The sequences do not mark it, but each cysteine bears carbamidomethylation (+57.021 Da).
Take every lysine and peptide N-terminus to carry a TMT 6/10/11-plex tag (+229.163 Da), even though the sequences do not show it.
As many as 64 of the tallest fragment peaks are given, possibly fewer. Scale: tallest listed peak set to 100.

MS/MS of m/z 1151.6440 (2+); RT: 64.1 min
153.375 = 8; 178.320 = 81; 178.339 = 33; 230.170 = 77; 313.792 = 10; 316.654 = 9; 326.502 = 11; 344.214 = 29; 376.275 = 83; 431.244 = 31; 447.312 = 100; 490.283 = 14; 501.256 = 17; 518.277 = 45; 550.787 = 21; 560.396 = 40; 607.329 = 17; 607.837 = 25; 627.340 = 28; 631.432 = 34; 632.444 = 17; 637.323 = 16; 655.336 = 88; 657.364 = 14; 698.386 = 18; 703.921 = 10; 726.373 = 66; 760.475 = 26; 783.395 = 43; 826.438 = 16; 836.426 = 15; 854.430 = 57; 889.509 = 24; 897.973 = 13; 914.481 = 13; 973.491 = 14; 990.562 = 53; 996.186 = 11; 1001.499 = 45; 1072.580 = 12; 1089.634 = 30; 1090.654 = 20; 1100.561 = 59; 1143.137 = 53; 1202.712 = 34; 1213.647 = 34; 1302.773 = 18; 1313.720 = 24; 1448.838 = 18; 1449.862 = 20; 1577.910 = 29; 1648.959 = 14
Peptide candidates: {"NSSHAGAFVIVTEEAIAK": "99%"}
Modifications: only the fixed ones
Molecular formula: C97[13C]8H170N24[15N]2O31
Monoisotopic mass: 2301.2734 Da
Share of listed intensity explained: 75%
Bonds covered: 17 of 17
Neutral mass: 2301.273 Da
Order taken from the database: none
Annotation: 376.275: y1 | 447.312: y2 | 560.396: y3 | 631.432: y4 | 760.475: y5 | 889.509: y6 | 990.562: y7 | 1089.634: y8 | 1202.712: y9 | 1448.838: y11 | 344.214: b1 | 431.244: b2 | 518.277: b3 | 655.336: b4 | 726.373: b5 | 783.395: b6 | 854.430: b7 | 1001.499: b8 | 1100.561: b9 | 550.787: b9^2 | 1213.647: b10 | 607.329: b10^2 | 836.426: b14^2 | 501.256: b3-NH3 | 637.323: b4-H2O | 698.386: b12-H2O^2 | 490.283: a3 | 627.340: a4 | 826.438: a7 | 1143.137: parent-NH3^2 | 230.170: whole tag

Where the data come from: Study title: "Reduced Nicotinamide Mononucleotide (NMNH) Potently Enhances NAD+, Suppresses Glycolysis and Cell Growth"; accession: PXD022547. Sample from Homo sapiens. Sample details: material: cultured cells. Protease for the digest: trypsin. Acquisition: HCD on Orbitrap Fusion Lumos.